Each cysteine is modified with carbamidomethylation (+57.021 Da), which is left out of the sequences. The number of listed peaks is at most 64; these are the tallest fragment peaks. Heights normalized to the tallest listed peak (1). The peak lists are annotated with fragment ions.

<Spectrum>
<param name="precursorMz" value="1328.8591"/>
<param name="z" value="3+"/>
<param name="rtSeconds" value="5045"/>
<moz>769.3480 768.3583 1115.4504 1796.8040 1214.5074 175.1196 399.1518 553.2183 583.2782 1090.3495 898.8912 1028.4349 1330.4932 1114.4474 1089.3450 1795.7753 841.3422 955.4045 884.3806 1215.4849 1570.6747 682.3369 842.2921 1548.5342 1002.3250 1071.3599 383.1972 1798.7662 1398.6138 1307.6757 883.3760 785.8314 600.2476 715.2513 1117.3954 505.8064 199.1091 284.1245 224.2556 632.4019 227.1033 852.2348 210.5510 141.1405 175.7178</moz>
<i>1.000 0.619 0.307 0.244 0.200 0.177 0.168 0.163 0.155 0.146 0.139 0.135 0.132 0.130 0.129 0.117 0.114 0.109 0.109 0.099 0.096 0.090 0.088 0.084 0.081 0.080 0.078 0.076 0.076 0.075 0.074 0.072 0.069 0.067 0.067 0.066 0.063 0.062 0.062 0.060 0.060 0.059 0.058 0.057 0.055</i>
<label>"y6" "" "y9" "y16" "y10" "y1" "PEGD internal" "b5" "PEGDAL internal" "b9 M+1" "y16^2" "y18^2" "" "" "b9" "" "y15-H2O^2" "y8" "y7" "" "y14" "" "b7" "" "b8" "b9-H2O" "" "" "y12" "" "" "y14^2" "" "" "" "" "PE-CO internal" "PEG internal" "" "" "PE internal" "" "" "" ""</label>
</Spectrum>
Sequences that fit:
#1 GDGWHCECSPGSCGPGLDCVPEGDALVCADPCQ[Deamidated]AHR: 0.80
Neutral mass: 3983.555 Da

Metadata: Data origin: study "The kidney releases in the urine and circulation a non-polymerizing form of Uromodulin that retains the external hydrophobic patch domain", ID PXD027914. Sample source (organism): Homo sapiens. The sample: material: urine; method: Orbitrap Exploris 480, FAIMS 3 compensation voltages, 180 min gradient. The peptides result from digestion with trypsin. Precursors were fragmented using HCD.